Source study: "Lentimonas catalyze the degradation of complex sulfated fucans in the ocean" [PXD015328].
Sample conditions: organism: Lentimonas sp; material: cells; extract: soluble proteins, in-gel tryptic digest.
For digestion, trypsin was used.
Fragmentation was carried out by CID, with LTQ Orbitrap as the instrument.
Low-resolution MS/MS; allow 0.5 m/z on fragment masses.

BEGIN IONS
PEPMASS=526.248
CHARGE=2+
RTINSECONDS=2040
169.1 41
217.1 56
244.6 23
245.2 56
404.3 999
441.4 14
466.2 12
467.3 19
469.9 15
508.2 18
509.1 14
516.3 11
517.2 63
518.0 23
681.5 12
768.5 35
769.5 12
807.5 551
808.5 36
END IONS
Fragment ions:
* 467.3 = y3 +YER
* 807.5 = y6 +PQD
* 404.3 = y6++
* 245.2 = b2 +IM
* 217.1 = a2
* 517.2 = prec-H2O++
* 808.5 = y6 iso1
What it could be:
#1 IMPQDYER	90%
Modifications: none
Calculated monoisotopic mass: 1050.4804 Da
Order taken from the database: I1-M2, P3-D5, Y6-R8